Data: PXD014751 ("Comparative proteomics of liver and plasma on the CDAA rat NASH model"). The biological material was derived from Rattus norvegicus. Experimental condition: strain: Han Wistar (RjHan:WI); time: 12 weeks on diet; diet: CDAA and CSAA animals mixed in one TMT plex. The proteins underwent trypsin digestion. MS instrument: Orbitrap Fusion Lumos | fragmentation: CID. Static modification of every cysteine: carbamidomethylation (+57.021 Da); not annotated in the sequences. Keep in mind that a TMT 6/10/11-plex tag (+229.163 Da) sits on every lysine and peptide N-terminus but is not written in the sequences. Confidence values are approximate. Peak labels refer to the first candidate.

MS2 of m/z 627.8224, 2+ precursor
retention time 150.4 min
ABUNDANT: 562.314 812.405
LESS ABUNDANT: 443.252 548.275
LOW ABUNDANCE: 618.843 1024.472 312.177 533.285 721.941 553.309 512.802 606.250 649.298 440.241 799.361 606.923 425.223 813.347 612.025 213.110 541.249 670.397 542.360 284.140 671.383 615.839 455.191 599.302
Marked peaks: -
What it could be: no confident match